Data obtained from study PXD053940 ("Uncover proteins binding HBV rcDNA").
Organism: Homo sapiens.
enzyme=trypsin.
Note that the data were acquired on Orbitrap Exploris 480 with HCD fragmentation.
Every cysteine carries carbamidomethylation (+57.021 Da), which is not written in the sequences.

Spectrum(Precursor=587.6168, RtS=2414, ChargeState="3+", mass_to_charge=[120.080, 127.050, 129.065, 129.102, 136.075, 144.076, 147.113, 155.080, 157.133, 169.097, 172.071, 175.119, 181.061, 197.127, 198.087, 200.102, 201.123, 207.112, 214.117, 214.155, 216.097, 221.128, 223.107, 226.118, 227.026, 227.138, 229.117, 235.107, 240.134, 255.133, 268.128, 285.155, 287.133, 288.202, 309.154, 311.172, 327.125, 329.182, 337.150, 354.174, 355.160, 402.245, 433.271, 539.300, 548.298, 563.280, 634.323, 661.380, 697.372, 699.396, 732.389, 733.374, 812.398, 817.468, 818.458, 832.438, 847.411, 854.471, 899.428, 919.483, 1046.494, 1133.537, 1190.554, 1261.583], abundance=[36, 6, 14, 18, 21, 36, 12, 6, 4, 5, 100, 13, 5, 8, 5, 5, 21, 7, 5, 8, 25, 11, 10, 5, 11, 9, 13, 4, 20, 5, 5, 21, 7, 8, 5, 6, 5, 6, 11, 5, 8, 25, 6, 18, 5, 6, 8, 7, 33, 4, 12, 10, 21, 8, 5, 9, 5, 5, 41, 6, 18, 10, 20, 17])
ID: [+43.0058]-QLSQAGSFSDGTHGGLR
Conf.: strong, 85%
Not ruled out: anything else, very weak, 15%
Mods: carbamylation on the N-terminus | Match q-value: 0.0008 | Protein match: Epiplakin (EPPK1, P58107) | Position in protein: 431-447 | Taxon: Homo sapiens | Order not fixed by the main ion series: S3-Q4, G11-T12
Peak identities: 120.080: immonium F, 129.065: int AG, 144.076: a1, 172.071: b1, 175.119: y1, 198.087: int SQ-H2O, 200.102: int QA, 201.123: int LS, 207.112: int SF-CO, 216.097: int SQ, 235.107: int SF, 268.128: b2-NH3, 285.155: b2, 287.133: int SQA, 288.202: y2, 311.172: int LSQ-H2O, 329.182: int LSQ, 354.174: b3-H2O, 355.160: b3-NH3, 402.245: y4, 539.300: y5, 697.372: y7, 812.398: y8, 899.428: y9, 1046.494: y10, 1133.537: y11, 1190.554: y12, 1261.583: y13